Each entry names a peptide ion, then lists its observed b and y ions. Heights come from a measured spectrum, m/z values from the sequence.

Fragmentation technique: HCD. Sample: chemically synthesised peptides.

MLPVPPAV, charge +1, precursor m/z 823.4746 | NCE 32
#1 245.132 = 5% b2
#2 286.176 = 10% y3
#3 342.185 = 7% b3
#4 383.229 = 100% y4
#5 441.253 = 1% b4
#6 579.350 = 3% y6

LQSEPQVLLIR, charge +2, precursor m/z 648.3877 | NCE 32
#1 175.119 = 20% y1
#2 242.150 = 53% b2
#3 288.203 = 6% y2
#4 329.182 = 11% b3
#5 401.287 = 7% y3
#6 419.779 = 16% y7^2
#7 458.225 = 5% b4
#8 514.371 = 9% y4
#9 613.440 = 5% y5
#10 838.551 = 100% y7
#11 967.594 = 14% y8
#12 1054.625 = 95% y9

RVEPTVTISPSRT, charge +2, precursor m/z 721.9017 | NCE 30
#1 120.066 = 6% y1
#2 256.177 = 8% b2
#3 385.219 = 100% b3
#4 460.251 = 8% y4
#5 547.283 = 10% y5
#6 662.373 = 85% b12^2
#7 682.388 = 13% b6
#8 761.415 = 8% y7
#9 783.436 = 10% b7
#10 896.520 = 14% b8
#11 983.552 = 34% b9
#12 1058.584 = 81% y10
#13 1187.627 = 12% y11
#14 1286.695 = 14% y12

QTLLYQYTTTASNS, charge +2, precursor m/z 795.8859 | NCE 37
#1 106.050 = 6% y1
#2 220.093 = 47% y2
#3 230.114 = 100% b2
#4 307.125 = 25% y3
#5 343.198 = 62% b3
#6 456.282 = 33% b4
#7 619.345 = 25% b5
#8 747.404 = 25% b6
#9 910.467 = 15% b7

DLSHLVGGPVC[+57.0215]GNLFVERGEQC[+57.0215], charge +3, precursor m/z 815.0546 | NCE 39
#1 179.048 = 100% y1
#2 229.118 = 17% b2
#3 307.107 = 7% y2
#4 438.732 = 7% b9^2
#5 453.209 = 68% b4
#6 566.293 = 71% b5
#7 649.272 = 19% y5
#8 665.362 = 47% b6
#9 722.383 = 17% b7
#10 778.315 = 34% y6
#11 779.405 = 68% b8
#12 876.457 = 5% b9
#13 877.383 = 55% y7
#14 975.526 = 27% b10
#15 1024.452 = 67% y8
#16 1137.536 = 14% y9
#17 1251.579 = 7% y10
#18 1306.621 = 7% b13
#19 1308.600 = 15% y11
#20 1468.631 = 9% y12

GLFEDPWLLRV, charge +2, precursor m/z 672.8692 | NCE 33
#1 171.113 = 7% b2
#2 274.187 = 7% y2
#3 318.181 = 7% b3
#4 387.271 = 8% y3
#5 392.247 = 7% y6^2
#6 447.224 = 1% b4
#7 449.761 = 1% y7^2
#8 500.355 = 7% y4
#9 686.435 = 7% y5
#10 783.488 = 100% y6
#11 898.515 = 22% y7
#12 1027.557 = 17% y8
#13 1174.625 = 12% y9

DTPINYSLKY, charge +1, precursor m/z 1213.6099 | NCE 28
#1 217.082 = 3% b2
#2 310.176 = 25% y2
#3 314.135 = 10% b3
#4 423.260 = 10% y3
#5 427.219 = 16% b4
#6 510.292 = 47% y4
#7 541.262 = 33% b5
#8 673.356 = 39% y5
#9 704.325 = 70% b6
#10 787.398 = 67% y6
#11 791.357 = 44% b7
#12 900.483 = 6% y7
#13 904.441 = 43% b8
#14 997.535 = 100% y8
#15 1032.536 = 17% b9
#16 1098.583 = 61% y9

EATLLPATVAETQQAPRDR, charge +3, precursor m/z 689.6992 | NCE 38
#1 175.119 = 18% y1
#2 201.087 = 8% b2
#3 290.146 = 3% y2
#4 302.135 = 13% b3
#5 415.219 = 3% b4
#6 486.254 = 6% y8^2
#7 543.300 = 2% y4
#8 550.776 = 2% y9^2
#9 586.294 = 7% y10^2
#10 614.337 = 2% y5
#11 635.829 = 4% y11^2
#12 686.352 = 10% y12^2
#13 721.871 = 9% y13^2
#14 770.397 = 100% y14^2
#15 826.939 = 15% y15^2
#16 883.481 = 4% y16^2
#17 934.005 = 3% y17^2
#18 971.502 = 3% y8
#19 1100.544 = 1% y9
#20 1171.581 = 2% y10

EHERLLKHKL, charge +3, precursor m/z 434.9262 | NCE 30
#1 132.102 = 23% y1
#2 260.197 = 43% y2
#3 263.179 = 3% y4^2
#4 267.109 = 25% b2
#5 276.630 = 2% b4^2
#6 333.172 = 2% b5^2
#7 396.151 = 5% b3
#8 397.256 = 23% y3
#9 454.314 = 18% y7^2
#10 518.835 = 62% y8^2
#11 522.291 = 28% b8^2
#12 525.351 = 17% y4
#13 552.253 = 5% b4
#14 586.338 = 100% b9^2
#15 587.364 = 26% y9^2
#16 638.435 = 5% y5
#17 665.337 = 3% b5
#18 906.516 = 20% b7
#19 1043.574 = 5% b8

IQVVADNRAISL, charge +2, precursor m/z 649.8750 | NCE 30
#1 132.102 = 3% y1
#2 219.134 = 18% y2
#3 242.150 = 100% b2
#4 341.218 = 39% b3
#5 440.287 = 4% b4
#6 448.751 = 2% b8^2
#7 484.270 = 6% b9^2
#8 559.356 = 2% y5
#9 584.328 = 8% b11^2
#10 673.399 = 18% y6
#11 740.394 = 3% b7
#12 788.426 = 14% y7
#13 859.463 = 37% y8
#14 896.495 = 1% b8
#15 958.532 = 47% y9
#16 967.532 = 5% b9
#17 1057.600 = 61% y10
#18 1080.616 = 6% b10
#19 1185.659 = 2% y11

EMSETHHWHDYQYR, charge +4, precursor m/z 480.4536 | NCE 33
#1 175.119 = 19% y1
#2 261.090 = 2% b2
#3 315.156 = 1% y4^2
#4 338.182 = 20% y2
#5 402.181 = 5% y8^3
#6 441.199 = 30% y6^2
#7 447.867 = 20% y9^3
#8 466.241 = 26% y3
#9 481.550 = 42% y10^3
#10 524.564 = 7% y11^3
#11 534.238 = 24% y7^2
#12 553.575 = 100% y12^3
#13 588.238 = 1% b9^2
#14 597.255 = 6% y13^3
#15 602.768 = 60% y8^2
#16 629.304 = 45% y4
#17 671.297 = 22% y9^2
#18 721.821 = 29% y10^2
#19 727.283 = 3% b11^2
#20 744.331 = 52% y5
#21 786.342 = 4% y11^2
#22 829.858 = 8% y12^2
#23 881.390 = 25% y6
#24 1067.469 = 16% y7
#25 1204.528 = 5% y8

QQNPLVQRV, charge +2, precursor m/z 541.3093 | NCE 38
#1 118.086 = 3% y1
#2 257.124 = 11% b2
#3 274.187 = 10% y2
#4 356.229 = 10% y6^2
#5 371.167 = 4% b3
#6 402.246 = 38% y3
#7 482.770 = 17% b8^2
#8 501.314 = 49% y4
#9 614.398 = 25% y5
#10 711.451 = 100% y6
#11 825.494 = 55% y7
#12 953.553 = 5% y8

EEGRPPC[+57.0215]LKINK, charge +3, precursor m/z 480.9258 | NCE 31
#1 147.113 = 22% y1
#2 251.671 = 3% y4^2
#3 259.092 = 5% b2
#4 261.156 = 32% y2
#5 308.213 = 5% y5^2
#6 374.240 = 30% y3
#7 436.755 = 8% y7^2
#8 472.215 = 3% b4
#9 485.281 = 48% y8^2
#10 502.335 = 25% y4
#11 563.332 = 4% y9^2
#12 569.268 = 3% b5
#13 591.842 = 100% y10^2
#14 615.419 = 21% y5
#15 647.832 = 29% b11^2
#16 656.364 = 23% y11^2
#17 775.449 = 11% y6
#18 872.502 = 5% y7
#19 939.435 = 4% b8
#20 969.555 = 7% y8

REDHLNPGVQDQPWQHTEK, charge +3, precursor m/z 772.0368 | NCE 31
#1 147.113 = 4% y1
#2 269.622 = 3% b4^2
#3 326.164 = 11% b5^2
#4 377.203 = 11% y3
#5 383.186 = 65% b6^2
#6 401.178 = 25% b3
#7 431.712 = 9% b7^2
#8 460.223 = 67% b8^2
#9 463.230 = 17% y7^2
#10 509.757 = 20% b9^2
#11 514.262 = 22% y4
#12 538.237 = 23% b4
#13 573.786 = 11% b10^2
#14 631.300 = 21% b11^2
#15 642.321 = 8% y5
#16 648.802 = 4% y10^2
#17 651.321 = 27% b5
#18 695.329 = 17% b12^2
#19 765.364 = 100% b6
#20 775.373 = 31% y13^2
#21 828.400 = 12% y6
#22 832.395 = 4% y14^2
#23 919.438 = 4% b8
#24 925.453 = 63% y7
#25 1018.506 = 19% b9
#26 1053.511 = 5% y8
#27 1168.538 = 17% y9
#28 1261.592 = 15% b11
#29 1296.597 = 8% y10
#30 1389.651 = 4% b12